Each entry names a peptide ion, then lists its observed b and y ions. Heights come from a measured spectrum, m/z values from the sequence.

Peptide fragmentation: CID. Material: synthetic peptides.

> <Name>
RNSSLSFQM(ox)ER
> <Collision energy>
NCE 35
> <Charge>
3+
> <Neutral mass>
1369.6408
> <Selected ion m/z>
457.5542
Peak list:
136.079 = 100 b2++,
175.119 = 700 y1,
226.102 = 300 y3++,
271.151 = 500 b2,
279.653 = 900 b5++,
290.131 = 1000 y4++,
304.162 = 1500 y2,
323.169 = 2400 b6++,
358.183 = 400 b3,
363.666 = 5800 y5++,
396.704 = 1899 b7++,
407.182 = 5097 y6++,
445.215 = 6401 b4,
451.197 = 9999 y3,
463.724 = 100 y7++,
507.240 = 100 y8++,
534.251 = 1700 b9++,
550.756 = 200 y9++,
558.299 = 5898 b5,
579.255 = 7099 y4,
598.772 = 1000 b10++,
645.331 = 3601 b6,
726.324 = 2199 y5,
792.400 = 700 b7,
813.356 = 1600 y6
END

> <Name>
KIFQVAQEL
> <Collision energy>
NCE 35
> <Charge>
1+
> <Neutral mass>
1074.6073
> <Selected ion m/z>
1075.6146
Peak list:
389.203 = 400 y3,
460.240 = 300 y4,
517.313 = 300 b4,
559.309 = 400 y5,
616.382 = 2400 b5,
687.419 = 3200 b6,
815.477 = 4399 b7,
834.436 = 800 y7,
944.520 = 9999 b8,
947.520 = 200 y8
END

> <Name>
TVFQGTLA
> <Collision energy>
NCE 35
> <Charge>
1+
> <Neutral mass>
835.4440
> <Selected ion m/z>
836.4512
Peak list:
476.250 = 517 b4,
489.267 = 1723 y5,
533.272 = 517 b5,
634.320 = 2069 b6,
636.335 = 3964 y6,
747.404 = 9999 b7
END

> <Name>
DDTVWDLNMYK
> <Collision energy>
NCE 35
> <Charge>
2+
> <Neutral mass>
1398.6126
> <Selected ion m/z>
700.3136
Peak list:
231.061 = 200 b2,
310.176 = 400 y2,
332.109 = 600 b3,
431.177 = 1400 b4,
441.217 = 500 y3,
555.260 = 1100 y4,
585.287 = 500 y9++,
617.257 = 900 b5,
642.800 = 200 y10++,
668.344 = 800 y5,
732.284 = 300 b6,
783.371 = 2199 y6,
845.368 = 700 b7,
959.411 = 300 b8,
969.450 = 9999 y7,
1068.518 = 900 y8,
1090.451 = 400 b9,
1169.566 = 300 y9,
1253.514 = 400 b10
END

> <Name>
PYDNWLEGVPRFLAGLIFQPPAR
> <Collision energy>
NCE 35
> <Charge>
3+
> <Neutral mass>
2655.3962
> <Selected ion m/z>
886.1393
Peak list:
261.123 = 100 b2,
284.664 = 200 y5++,
343.209 = 100 y3,
358.198 = 200 y6++,
376.150 = 400 b3,
414.740 = 100 y7++,
440.262 = 1300 y4,
471.282 = 100 y8++,
490.193 = 300 b4,
499.793 = 200 y9++,
568.320 = 900 y5,
664.325 = 300 b11++,
665.388 = 200 y12++,
676.273 = 800 b5,
715.389 = 3200 y6,
737.859 = 400 b12++,
743.438 = 400 y13++,
789.357 = 600 b6,
791.964 = 9999 y14++,
794.401 = 1100 b13++,
828.473 = 2099 y7,
829.920 = 1999 b14++,
841.499 = 1100 y15++,
858.431 = 1600 b15++,
870.009 = 3000 y16++,
914.973 = 1800 b16++,
918.399 = 600 b7,
934.531 = 4499 y17++,
941.557 = 500 y8,
971.515 = 2400 b17++,
975.421 = 200 b8,
991.073 = 5297 y18++,
998.578 = 1600 y9,
1045.049 = 600 b18++,
1069.615 = 1200 y10,
1074.489 = 1300 b9,
1084.112 = 1700 y19++,
1109.078 = 2400 b19++,
1141.134 = 1700 y20++,
1157.605 = 200 b20++,
1171.542 = 200 b10,
1182.699 = 200 y11,
1198.647 = 3501 y21++,
1206.131 = 200 b21++,
1241.650 = 200 b22++,
1280.179 = 300 y22++,
1327.643 = 200 b11,
1329.768 = 100 y12
END

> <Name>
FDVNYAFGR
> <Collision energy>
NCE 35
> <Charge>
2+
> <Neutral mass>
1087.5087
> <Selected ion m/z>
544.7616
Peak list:
175.119 = 200 y1,
232.140 = 1700 y2,
263.103 = 3899 b2,
362.171 = 1899 b3,
379.209 = 4499 y3,
413.714 = 1500 y7++,
450.246 = 9999 y4,
471.227 = 100 y8++,
476.214 = 1700 b4,
613.309 = 5800 y5,
639.277 = 3601 b5,
710.314 = 1899 b6,
727.352 = 9501 y6,
826.421 = 7499 y7,
857.383 = 1100 b7,
914.404 = 200 b8,
941.448 = 900 y8
END

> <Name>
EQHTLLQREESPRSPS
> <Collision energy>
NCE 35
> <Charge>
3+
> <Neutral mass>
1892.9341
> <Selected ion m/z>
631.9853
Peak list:
395.167 = 270 b3,
496.215 = 270 b4,
522.757 = 1351 y9++,
543.289 = 1351 y5,
586.786 = 3513 y10++,
609.299 = 540 b5,
643.328 = 4323 y11++,
699.870 = 6757 y12++,
750.394 = 9999 y13++,
759.363 = 540 y7,
818.924 = 6484 y14++,
888.406 = 270 y8
END

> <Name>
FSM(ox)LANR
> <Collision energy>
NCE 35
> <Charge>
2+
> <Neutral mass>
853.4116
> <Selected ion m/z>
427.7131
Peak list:
175.119 = 795 y1,
235.108 = 3181 b2,
289.162 = 2614 y2,
310.663 = 5000 y5++,
354.179 = 2273 y6++,
360.199 = 7387 y3,
382.143 = 3408 b3,
473.283 = 9657 y4,
495.227 = 2273 b4,
566.264 = 909 b5,
620.318 = 9999 y5,
680.307 = 341 b6,
707.350 = 3408 y6
END

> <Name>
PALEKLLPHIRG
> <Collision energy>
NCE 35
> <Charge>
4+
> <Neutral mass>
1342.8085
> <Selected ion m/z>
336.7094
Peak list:
169.097 = 900 b2,
232.140 = 200 y2,
241.645 = 1400 y4++,
269.173 = 900 y7+++,
270.163 = 400 b5++,
282.181 = 1000 b3,
290.172 = 5097 y5++,
311.871 = 1400 y8+++,
326.705 = 900 b6++,
345.224 = 2700 y3,
346.714 = 1200 y6++,
354.885 = 300 y9+++,
383.247 = 600 b7++,
392.580 = 3100 y10+++,
403.256 = 2099 y7++,
411.224 = 1400 b4,
416.259 = 9999 y11+++,
431.773 = 600 b8++,
467.303 = 800 y8++,
482.283 = 800 y4,
500.303 = 200 b9++,
531.825 = 800 y9++,
539.319 = 400 b5,
579.336 = 1899 y5,
692.420 = 100 y6
END

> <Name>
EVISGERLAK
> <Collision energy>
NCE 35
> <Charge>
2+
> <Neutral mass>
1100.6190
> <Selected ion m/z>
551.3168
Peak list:
218.150 = 597 y2,
229.118 = 1940 b2,
331.234 = 448 y3,
337.203 = 448 y6++,
342.202 = 746 b3,
380.719 = 1343 y7++,
386.203 = 448 b7++,
429.234 = 597 b4,
437.261 = 9550 y8++,
442.745 = 448 b8++,
478.264 = 895 b9++,
486.256 = 2986 b5,
487.335 = 3879 y4,
615.298 = 895 b6,
616.378 = 1194 y5,
673.399 = 4775 y6,
760.431 = 9999 y7,
771.400 = 746 b7,
873.515 = 5522 y8,
884.484 = 1343 b8,
955.521 = 4328 b9,
972.584 = 895 y9
END

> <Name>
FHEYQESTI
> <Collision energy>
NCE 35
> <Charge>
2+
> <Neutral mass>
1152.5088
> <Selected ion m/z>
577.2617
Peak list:
233.150 = 2917 y2,
285.135 = 1250 b2,
320.182 = 1250 y3,
414.177 = 1250 b3,
417.674 = 417 b6++,
449.224 = 1666 y4,
461.190 = 833 b7++,
503.727 = 417 y8++,
511.714 = 9999 b8++,
705.299 = 2917 b5,
834.342 = 5414 b6,
921.374 = 4582 b7,
1022.421 = 5000 b8
END

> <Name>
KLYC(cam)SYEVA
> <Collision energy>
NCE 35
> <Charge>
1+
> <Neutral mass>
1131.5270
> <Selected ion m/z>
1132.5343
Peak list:
405.250 = 100 b3,
565.280 = 300 b4,
652.312 = 400 b5,
728.292 = 100 y6,
815.376 = 1200 b6,
944.418 = 2800 b7,
1004.439 = 100 y8,
1043.487 = 9999 b8
END

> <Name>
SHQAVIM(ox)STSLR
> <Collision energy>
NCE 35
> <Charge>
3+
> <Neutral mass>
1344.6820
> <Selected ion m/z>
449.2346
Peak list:
225.098 = 476 b2,
282.161 = 476 y5++,
318.677 = 1904 b6++,
355.679 = 5239 y6++,
375.235 = 2380 y3,
392.195 = 9999 b7++,
412.221 = 4284 y7++,
424.194 = 952 b4,
435.711 = 1904 b8++,
476.283 = 1428 y4,
486.234 = 1428 b9++,
523.262 = 7616 b5,
563.315 = 6664 y5,
636.346 = 4284 b6,
710.350 = 2380 y6,
783.382 = 476 b7
END

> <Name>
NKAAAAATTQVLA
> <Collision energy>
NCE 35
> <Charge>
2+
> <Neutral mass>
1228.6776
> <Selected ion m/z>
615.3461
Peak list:
203.139 = 900 y2,
243.145 = 300 b2,
302.207 = 400 y3,
314.182 = 600 b3,
385.219 = 600 b4,
400.717 = 200 b9++,
430.266 = 1400 y4,
456.257 = 2600 b5,
464.746 = 600 b10++,
514.280 = 3000 b11++,
527.294 = 4399 b6,
531.314 = 1600 y5,
558.325 = 600 y12++,
570.822 = 9999 b12++,
598.331 = 6098 b7,
632.361 = 2199 y6,
699.378 = 2099 b8,
703.398 = 1700 y7,
774.436 = 1700 y8,
800.426 = 700 b9,
845.473 = 500 y9,
916.510 = 400 y10,
928.485 = 1300 b10,
1027.553 = 3899 b11
END